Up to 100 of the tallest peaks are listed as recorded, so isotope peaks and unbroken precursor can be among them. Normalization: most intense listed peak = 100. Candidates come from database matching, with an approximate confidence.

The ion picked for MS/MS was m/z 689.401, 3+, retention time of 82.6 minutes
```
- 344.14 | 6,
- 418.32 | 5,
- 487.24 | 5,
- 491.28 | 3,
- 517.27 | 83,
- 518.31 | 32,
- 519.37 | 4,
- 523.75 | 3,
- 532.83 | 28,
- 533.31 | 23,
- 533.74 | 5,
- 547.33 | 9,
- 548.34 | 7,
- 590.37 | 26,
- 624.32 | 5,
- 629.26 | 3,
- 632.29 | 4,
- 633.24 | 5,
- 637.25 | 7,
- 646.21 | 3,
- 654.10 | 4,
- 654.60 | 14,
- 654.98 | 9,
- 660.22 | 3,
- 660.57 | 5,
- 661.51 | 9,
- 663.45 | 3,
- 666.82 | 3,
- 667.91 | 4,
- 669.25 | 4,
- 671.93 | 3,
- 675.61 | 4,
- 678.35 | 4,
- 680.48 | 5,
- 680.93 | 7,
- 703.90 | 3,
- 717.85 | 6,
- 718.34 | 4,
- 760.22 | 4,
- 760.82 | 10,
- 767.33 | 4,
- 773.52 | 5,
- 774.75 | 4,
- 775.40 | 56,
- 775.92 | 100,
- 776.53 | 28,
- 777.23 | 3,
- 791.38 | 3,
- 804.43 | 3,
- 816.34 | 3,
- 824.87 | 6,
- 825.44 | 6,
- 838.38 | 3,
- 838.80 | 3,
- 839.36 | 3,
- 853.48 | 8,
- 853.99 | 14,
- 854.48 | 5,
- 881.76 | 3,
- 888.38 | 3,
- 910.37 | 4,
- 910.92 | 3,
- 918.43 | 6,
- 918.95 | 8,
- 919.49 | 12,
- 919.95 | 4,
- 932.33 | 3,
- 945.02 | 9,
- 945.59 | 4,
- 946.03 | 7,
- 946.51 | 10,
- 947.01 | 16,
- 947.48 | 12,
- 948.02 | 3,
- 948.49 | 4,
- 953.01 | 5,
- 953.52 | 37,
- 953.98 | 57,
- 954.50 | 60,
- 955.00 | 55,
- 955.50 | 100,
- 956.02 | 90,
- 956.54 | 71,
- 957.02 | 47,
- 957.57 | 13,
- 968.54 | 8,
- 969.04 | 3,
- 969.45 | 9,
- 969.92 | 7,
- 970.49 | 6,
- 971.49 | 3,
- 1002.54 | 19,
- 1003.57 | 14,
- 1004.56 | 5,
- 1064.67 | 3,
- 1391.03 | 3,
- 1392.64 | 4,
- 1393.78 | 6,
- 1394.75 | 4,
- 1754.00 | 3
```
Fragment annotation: y4 (517.27), y5 +D (632.29), y6 +K[TMTpro] (1064.67), y6²⁺ (532.83), y7²⁺ +D (590.37), y9²⁺ +LN (703.90), y10²⁺ +I (760.82), y11²⁺ +E (824.87), b1 +[TMTpro]-L (418.32), b2 +E (547.33), b3 +I (660.57), b4 +L (773.52), b6 +ND (1002.54), b8²⁺ +K[TMTpro]D (775.92), b10²⁺ +GV (853.99), b11²⁺ +W (947.01), y2-NH3 (344.14), y4 M+1 (518.31), b6 M+1 (1003.57)
Best hit: [TMTpro]-LEILNDK[TMTpro]DGVWR
Reliability: 99%
Elemental formula: C81[13C]14H154N20[15N]4O26
Theoretical neutral mass: 2065.1817 Da
Matched intensity: 28%
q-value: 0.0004
Residues the ladder does not order: G9-V10

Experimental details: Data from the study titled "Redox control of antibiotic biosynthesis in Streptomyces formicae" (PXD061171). The sample is from Streptomyces formicae. Recorded for this sample: material: whole-cell biomass; medium: SFM agar; time: 5 days growth. Proteins were subjected to digestion with trypsin. MS/MS on Orbitrap Eclipse, fragmentation by CID. Fragment tolerance: 0.5 m/z.